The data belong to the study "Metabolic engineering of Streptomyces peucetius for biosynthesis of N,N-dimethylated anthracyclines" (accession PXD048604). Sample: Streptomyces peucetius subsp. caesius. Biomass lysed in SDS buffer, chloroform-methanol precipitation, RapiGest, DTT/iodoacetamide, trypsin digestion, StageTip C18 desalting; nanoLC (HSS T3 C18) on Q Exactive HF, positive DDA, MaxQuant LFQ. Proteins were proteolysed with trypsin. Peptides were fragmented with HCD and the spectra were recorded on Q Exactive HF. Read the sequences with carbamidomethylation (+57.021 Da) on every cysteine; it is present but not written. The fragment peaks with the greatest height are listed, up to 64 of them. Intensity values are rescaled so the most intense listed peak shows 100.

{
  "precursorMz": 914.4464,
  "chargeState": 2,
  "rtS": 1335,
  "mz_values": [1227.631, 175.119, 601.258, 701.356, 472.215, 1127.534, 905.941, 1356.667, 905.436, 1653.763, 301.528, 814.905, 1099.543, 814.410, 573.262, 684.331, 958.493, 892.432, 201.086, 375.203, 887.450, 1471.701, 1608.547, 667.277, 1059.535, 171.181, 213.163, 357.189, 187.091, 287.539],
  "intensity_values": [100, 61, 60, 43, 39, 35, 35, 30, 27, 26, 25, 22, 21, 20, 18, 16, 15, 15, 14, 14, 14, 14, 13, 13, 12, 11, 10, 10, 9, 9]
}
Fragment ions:
  1227.631 y12
  175.119 y1
  601.258 b5
  701.356 y6
  472.215 b4
  1127.534 b11
  905.941 prec-NH3(2+)
  1356.667 y13
  905.436 prec-H2O(2+)
  1653.763 b16
  814.905 y15(2+) M+1
  1099.543 a11
  814.410 y15(2+)
  573.262 a5
  684.331 y6-NH3
  958.493 y9
  201.086 b2
  887.450 y8
  1471.701 y14
  1059.535 y10
  357.189 b3
Peptide candidates:
  AERDEPATASVPAQTER [99%]
Modifications: none
Calculated monoisotopic mass: 1826.8759 Da
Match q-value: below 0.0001
Measured neutral mass: 1826.878 Da